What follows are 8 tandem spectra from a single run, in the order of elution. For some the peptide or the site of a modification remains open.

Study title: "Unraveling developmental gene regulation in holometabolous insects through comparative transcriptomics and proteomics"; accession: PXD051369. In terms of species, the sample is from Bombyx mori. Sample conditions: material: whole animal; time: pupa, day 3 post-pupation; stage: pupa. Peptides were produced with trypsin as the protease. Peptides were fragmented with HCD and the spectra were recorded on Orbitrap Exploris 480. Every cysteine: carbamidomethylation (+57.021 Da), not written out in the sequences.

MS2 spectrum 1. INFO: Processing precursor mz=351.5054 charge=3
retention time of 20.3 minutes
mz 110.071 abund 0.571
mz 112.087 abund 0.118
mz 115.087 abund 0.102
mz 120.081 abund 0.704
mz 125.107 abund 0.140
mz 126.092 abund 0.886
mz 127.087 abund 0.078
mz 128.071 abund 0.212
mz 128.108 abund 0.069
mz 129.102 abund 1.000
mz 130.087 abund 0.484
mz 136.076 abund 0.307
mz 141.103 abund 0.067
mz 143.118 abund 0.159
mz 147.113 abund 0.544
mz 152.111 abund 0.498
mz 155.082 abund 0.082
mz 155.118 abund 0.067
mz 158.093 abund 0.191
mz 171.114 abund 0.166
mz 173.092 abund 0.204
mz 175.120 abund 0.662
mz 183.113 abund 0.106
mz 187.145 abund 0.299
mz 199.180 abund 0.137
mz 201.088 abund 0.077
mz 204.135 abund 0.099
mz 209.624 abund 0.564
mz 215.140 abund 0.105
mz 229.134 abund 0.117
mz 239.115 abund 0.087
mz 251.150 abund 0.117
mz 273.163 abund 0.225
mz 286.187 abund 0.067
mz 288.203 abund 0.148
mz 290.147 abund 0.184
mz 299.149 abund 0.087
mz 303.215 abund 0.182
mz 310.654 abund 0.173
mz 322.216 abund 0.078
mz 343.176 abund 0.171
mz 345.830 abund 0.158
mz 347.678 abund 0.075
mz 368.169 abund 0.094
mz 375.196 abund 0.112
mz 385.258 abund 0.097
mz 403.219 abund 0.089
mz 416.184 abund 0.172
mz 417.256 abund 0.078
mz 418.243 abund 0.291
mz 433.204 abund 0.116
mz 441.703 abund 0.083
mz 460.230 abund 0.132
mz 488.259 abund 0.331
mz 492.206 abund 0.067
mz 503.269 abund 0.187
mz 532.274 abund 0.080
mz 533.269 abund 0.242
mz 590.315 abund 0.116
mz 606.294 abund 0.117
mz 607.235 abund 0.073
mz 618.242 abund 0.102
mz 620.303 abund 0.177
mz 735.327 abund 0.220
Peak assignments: no assignments
ID: no confident match
Neutral mass: 1051.494 Da

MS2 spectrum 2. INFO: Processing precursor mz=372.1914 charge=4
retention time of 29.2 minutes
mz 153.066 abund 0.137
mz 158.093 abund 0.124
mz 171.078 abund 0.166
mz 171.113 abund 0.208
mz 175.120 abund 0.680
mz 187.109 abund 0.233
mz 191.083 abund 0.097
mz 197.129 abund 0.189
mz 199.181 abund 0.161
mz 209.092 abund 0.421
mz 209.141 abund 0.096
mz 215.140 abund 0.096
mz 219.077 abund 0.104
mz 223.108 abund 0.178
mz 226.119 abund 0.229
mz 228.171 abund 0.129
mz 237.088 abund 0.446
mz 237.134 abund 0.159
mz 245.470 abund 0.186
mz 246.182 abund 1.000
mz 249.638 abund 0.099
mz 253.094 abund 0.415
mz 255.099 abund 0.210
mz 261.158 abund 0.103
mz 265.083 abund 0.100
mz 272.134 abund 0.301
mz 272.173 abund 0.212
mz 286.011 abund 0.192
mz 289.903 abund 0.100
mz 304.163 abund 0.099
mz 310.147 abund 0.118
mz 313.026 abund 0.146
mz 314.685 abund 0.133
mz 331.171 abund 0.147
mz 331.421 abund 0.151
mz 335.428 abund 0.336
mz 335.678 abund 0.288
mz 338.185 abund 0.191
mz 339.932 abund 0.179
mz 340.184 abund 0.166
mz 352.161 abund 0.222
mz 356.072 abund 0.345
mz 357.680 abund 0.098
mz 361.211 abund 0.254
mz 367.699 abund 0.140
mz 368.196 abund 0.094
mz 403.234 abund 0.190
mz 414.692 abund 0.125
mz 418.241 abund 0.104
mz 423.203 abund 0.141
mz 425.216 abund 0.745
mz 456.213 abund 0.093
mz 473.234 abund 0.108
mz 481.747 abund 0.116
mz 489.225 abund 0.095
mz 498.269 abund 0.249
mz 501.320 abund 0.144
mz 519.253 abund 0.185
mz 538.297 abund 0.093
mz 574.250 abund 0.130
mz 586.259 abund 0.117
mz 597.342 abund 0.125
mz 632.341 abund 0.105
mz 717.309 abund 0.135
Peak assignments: no assignments
ID: no reliable match
Neutral mass: 1484.736 Da

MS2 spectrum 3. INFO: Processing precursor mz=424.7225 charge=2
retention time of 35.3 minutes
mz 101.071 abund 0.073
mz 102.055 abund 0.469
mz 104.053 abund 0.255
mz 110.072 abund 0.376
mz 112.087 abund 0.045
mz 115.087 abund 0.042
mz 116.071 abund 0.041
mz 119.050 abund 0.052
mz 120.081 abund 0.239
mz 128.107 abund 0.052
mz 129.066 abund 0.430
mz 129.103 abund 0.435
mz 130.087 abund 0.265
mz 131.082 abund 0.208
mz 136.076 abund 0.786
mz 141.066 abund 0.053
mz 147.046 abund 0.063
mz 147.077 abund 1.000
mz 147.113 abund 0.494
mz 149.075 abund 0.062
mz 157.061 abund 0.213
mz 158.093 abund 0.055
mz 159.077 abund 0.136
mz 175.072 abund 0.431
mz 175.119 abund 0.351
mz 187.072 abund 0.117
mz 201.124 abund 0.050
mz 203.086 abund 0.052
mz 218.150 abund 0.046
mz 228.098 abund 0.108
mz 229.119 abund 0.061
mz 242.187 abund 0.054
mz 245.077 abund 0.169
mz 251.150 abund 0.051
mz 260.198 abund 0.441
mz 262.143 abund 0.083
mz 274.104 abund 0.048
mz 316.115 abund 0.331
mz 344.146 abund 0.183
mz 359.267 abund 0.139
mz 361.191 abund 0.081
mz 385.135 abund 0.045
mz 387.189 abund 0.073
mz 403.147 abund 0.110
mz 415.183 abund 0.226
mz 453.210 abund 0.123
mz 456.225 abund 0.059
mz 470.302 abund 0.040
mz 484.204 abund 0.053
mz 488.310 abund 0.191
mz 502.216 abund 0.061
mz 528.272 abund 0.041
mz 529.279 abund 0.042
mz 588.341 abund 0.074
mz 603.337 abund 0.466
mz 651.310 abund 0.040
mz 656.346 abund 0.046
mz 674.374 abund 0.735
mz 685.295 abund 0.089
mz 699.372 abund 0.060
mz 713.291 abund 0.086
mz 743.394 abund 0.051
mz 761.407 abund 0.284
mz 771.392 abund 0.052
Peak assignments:
147.113: y1 +K
260.198: y2 +L
359.267: y3 +V
488.310: y4 +E
603.337: y5 +D
674.374: y6 +A
761.407: y7 +S
175.072: b2 +SS
129.103: y1-H2O
130.087: y1-NH3
242.187: y2-H2O
470.302: y4-H2O
743.394: y7-H2O
157.061: b2-H2O
228.098: b3-H2O
147.077: a2
131.082: internal SA-CO
141.066: internal SA-H2O
159.077: internal SA
187.072: internal AD
201.124: internal EV-CO
229.119: internal EV
245.077: internal DE
274.104: internal SAD
316.115: internal ADE
344.146: internal DEV
403.147: internal SADE
415.183: internal ADEV
102.055: imm E
ID: SSADEVLK (confidence 99%)
Calculated mass: 847.4287 Da | Bond coverage: 7 of 7 | Neutral mass: 847.430 Da | Residues whose order the peaks leave open: none

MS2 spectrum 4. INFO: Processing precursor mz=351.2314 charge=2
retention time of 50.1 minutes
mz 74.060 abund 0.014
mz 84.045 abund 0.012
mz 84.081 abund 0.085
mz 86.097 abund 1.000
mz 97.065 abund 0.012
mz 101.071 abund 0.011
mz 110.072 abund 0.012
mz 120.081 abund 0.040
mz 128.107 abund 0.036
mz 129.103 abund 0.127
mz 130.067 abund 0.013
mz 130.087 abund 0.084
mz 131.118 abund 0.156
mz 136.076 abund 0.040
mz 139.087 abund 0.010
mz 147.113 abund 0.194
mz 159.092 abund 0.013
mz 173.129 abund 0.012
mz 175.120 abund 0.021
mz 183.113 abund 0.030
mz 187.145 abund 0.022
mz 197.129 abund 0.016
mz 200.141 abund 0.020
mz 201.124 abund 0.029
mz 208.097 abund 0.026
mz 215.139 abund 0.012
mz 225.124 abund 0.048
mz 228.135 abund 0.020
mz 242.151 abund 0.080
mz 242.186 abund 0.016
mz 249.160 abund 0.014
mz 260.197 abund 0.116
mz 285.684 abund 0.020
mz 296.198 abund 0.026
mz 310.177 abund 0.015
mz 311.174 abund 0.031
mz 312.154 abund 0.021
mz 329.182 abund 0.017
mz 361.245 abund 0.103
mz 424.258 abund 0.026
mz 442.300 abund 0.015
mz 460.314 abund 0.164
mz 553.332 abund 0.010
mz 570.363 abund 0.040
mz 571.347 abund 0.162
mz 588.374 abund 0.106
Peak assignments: no assignments
ID: no confident match
Neutral mass: 700.448 Da

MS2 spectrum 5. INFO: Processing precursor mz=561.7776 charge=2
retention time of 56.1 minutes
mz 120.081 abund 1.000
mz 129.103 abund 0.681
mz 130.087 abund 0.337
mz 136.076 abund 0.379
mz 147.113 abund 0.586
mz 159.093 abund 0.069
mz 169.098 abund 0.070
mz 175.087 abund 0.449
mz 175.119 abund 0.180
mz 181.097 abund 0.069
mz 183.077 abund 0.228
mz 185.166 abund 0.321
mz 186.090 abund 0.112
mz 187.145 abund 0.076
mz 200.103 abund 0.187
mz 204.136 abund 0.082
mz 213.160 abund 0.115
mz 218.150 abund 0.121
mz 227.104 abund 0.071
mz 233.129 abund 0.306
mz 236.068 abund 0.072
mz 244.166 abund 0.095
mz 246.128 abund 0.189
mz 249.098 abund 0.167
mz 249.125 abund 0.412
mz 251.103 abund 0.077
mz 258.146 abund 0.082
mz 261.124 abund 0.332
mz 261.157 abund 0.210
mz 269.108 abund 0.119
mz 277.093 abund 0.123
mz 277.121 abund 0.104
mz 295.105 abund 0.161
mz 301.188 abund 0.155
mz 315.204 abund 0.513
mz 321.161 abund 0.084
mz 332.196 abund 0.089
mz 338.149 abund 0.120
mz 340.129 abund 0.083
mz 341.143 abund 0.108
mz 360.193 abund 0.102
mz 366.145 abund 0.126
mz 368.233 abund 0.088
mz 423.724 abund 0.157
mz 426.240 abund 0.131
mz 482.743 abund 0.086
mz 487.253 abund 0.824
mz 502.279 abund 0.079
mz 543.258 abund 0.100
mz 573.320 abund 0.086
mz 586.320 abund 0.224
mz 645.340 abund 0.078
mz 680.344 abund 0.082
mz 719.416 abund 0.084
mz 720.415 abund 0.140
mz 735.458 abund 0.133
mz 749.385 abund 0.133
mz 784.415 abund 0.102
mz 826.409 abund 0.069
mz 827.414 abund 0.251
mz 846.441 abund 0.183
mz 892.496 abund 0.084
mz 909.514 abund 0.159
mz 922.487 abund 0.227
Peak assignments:
147.113: y1 +K
261.157: y2 +N
487.253: y4 +PE
586.320: y5 +V
749.385: y6 +Y
846.441: y7 +P
423.724: y7 2+
277.121: b2 +FE
129.103: y1-H2O
130.087: y1-NH3
249.125: a2
360.193: internal PYV
120.081: imm F
136.076: imm Y
ID: FEPYVPENK (confidence 95%)
Calculated mass: 1121.5393 Da | Bond coverage: 6 of 8 | Neutral mass: 1121.541 Da | Residues whose order the peaks leave open: F1-E2, P6-E7

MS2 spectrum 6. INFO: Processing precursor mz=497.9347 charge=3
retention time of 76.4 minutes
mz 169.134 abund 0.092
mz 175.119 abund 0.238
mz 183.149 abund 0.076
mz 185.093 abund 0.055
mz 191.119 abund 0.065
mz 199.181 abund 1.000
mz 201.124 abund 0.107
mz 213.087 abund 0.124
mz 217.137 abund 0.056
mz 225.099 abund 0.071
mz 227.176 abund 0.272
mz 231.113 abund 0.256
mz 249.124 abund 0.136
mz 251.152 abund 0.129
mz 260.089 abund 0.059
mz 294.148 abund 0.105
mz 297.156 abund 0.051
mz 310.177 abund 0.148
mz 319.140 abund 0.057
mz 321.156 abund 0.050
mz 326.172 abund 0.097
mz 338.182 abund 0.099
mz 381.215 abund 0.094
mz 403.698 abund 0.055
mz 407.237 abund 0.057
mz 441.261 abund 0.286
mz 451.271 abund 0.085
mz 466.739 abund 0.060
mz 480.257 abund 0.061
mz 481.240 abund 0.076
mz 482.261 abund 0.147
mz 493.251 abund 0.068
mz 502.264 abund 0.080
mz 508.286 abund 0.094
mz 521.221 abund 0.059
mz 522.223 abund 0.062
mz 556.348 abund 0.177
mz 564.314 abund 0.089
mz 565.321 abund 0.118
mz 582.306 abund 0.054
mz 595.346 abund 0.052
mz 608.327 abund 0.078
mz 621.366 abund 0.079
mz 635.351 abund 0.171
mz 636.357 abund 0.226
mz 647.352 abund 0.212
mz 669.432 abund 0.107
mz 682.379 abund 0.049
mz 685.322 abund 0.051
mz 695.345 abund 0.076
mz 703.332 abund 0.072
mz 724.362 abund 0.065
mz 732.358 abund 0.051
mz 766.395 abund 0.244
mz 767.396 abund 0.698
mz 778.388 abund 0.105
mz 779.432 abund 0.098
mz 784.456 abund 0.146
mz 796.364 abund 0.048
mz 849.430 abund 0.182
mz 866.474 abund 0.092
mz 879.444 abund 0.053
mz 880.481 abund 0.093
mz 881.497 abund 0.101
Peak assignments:
310.177: y2 +YK
381.215: y3 +A
482.261: y4 +T
595.346: y5 +L
682.379: y6 +S
779.432: y7 +P
502.264: y9 2+ +HS
849.430: y8-NH3
879.444: b8-H2O
249.124: a2
ID: EFVLHSPSLTAYK (confidence 99%)
Calculated mass: 1490.7769 Da | Bond coverage: 7 of 12 | Neutral mass: 1490.782 Da | Residues whose order the peaks leave open: E1-L4, H5-S6, Y12-K13

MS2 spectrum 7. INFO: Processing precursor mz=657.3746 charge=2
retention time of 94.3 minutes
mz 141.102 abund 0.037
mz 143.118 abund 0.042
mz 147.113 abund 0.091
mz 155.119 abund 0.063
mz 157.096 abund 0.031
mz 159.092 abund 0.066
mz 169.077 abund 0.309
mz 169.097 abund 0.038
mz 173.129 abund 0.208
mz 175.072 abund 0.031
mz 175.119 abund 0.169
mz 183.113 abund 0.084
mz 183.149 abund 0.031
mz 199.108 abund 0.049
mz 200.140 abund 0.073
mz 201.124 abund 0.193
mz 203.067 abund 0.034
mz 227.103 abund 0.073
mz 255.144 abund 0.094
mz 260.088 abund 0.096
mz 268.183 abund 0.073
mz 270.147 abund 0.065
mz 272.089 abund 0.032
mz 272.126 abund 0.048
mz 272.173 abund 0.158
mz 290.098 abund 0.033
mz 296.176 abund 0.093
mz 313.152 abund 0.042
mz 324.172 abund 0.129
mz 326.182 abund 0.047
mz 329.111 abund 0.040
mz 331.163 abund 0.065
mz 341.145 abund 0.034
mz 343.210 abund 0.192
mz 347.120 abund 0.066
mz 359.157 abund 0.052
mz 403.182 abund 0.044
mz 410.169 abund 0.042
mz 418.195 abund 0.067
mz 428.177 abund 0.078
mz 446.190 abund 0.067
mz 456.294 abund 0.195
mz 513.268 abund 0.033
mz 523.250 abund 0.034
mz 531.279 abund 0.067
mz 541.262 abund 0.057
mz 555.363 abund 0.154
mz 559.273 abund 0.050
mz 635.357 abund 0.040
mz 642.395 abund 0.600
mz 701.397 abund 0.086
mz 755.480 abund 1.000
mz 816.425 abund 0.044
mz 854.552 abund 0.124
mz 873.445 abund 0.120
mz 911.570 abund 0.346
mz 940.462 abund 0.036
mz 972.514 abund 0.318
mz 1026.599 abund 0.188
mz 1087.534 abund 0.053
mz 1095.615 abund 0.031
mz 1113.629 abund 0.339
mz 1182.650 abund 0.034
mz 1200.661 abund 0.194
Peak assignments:
175.119: y1 +R
272.173: y2 +P
343.210: y3 +A
456.294: y4 +I
555.363: y5 +V
642.395: y6 +S
755.480: y7 +L
854.552: y8 +V
911.570: y9 +G
1026.599: y10 +D
1113.629: y11 +S
1200.661: y12 +S
201.124: b2 +LS
403.182: b4 +SD
559.273: b6 +GV
255.144: y2-NH3
326.182: y3-NH3
1095.615: y11-H2O
1182.650: y12-H2O
183.113: b2-H2O
270.147: b3-H2O
541.262: b6-H2O
173.129: a2
531.279: a6
141.102: internal AP-CO
157.096: internal GV
169.097: internal AP
175.072: internal SS
203.067: internal SD
260.088: internal SDG
272.089: internal SSD-H2O
272.126: internal DGV
290.098: internal SSD
347.120: internal SSDG
359.157: internal SDGV
ID: LSSDGVLSVIAPR (confidence 99%)
Calculated mass: 1312.7351 Da | Bond coverage: 12 of 12 | Neutral mass: 1312.735 Da | Residues whose order the peaks leave open: none

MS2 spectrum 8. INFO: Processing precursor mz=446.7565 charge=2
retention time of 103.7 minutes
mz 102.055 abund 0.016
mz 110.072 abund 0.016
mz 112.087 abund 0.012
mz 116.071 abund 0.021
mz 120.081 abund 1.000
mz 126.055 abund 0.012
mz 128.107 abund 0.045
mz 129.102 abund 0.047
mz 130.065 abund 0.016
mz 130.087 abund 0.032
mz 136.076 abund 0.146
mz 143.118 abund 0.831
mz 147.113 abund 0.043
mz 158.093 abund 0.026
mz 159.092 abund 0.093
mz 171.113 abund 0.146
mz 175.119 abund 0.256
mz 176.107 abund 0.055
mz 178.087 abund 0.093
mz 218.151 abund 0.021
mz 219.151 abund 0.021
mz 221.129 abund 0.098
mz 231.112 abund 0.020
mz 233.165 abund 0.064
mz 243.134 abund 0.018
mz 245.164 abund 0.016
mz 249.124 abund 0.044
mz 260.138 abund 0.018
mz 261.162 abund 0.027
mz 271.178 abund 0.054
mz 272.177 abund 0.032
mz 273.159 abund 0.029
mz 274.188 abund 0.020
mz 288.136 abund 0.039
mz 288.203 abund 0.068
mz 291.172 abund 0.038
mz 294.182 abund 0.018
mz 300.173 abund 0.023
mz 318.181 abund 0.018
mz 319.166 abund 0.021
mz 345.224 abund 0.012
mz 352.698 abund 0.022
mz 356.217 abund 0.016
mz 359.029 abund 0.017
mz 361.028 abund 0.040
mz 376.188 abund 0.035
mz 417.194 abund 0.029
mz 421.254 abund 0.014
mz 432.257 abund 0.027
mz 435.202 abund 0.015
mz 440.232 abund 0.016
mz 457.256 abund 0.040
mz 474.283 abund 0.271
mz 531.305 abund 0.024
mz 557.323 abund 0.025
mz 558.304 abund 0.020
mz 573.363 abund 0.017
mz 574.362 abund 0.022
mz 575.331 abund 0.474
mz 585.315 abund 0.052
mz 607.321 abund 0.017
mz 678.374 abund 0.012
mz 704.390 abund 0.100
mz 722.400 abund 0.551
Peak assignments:
175.119: y1 +R
288.203: y2 +L
474.283: y3 +W
575.331: y4 +T
722.400: y5 +F
171.113: b2 +GL
318.181: b3 +F
158.093: y1-NH3
271.178: y2-NH3
457.256: y3-NH3
557.323: y4-H2O
558.304: y4-NH3
704.390: y5-H2O
352.698: y5-H2O 2+
300.173: b3-H2O
143.118: a2
221.129: internal FT-CO
231.112: internal FT-H2O
233.165: internal LF-CO
249.124: internal FT
260.138: internal TW-CO
261.162: internal LF
288.136: internal TW
417.194: internal FTW-H2O
435.202: internal FTW
112.087: imm R-NH3
120.081: imm F
159.092: imm W
ID: GLFTWLR (confidence 85%)
Calculated mass: 891.4967 Da | Bond coverage: 5 of 6 | Neutral mass: 891.498 Da | Residues whose order the peaks leave open: G1-L2